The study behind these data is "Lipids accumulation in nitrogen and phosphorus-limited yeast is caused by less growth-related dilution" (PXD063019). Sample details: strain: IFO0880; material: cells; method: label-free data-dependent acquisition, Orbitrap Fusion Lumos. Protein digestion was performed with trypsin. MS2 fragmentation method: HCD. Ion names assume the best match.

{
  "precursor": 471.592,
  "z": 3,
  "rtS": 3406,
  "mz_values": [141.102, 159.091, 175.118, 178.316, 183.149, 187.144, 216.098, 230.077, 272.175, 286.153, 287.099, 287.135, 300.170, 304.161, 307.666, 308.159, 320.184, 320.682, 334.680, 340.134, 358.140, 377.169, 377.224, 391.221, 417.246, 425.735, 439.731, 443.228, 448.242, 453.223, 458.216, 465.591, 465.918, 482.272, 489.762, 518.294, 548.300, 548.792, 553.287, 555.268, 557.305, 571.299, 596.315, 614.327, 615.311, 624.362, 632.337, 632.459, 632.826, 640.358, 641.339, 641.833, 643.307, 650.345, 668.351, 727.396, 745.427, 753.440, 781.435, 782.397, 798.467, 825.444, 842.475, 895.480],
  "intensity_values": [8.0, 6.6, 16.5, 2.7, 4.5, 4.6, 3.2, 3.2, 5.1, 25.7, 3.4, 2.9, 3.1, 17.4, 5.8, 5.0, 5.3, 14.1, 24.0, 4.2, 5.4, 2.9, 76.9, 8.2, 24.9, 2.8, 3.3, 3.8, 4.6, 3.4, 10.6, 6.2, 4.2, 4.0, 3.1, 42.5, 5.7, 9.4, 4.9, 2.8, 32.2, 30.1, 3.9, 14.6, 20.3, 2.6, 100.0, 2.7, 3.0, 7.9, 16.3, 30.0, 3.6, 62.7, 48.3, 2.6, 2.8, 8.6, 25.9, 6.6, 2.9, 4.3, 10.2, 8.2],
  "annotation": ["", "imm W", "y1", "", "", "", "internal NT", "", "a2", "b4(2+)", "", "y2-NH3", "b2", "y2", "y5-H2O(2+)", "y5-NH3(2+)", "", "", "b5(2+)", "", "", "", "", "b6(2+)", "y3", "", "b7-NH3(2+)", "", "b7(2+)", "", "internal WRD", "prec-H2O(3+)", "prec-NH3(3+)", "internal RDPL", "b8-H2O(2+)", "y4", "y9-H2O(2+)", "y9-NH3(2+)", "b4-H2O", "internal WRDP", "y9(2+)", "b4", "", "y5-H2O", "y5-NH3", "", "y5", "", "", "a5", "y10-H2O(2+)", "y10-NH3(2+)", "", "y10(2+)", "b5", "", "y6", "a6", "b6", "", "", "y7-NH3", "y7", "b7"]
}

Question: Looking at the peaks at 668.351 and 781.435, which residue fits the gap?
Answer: Gap: 113.084 | Match: leucine or isoleucine (L/I) | Residue mass: 113.084

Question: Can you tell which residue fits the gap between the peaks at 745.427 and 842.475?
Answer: Peak-to-peak difference 97.048; matches proline (P), residue mass 97.053.

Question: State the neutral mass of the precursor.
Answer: (m/z − 1.00728) × 3 = 1411.754 Da.

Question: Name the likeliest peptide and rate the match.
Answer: LWRDPLNTIER
How sure: 99%

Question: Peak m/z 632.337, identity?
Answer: m/z 632.337 corresponds to y5, i.e. the last 5 residues (NTIER), charge 1+.

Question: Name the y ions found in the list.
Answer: y1, y2, y3, y4, y5, y6, y7, y9 and y10.

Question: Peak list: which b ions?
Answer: b2, b4, b5, b6 and b7.

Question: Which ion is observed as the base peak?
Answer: m/z 632.337 is y5: the last 5 residues (NTIER), charge 1+.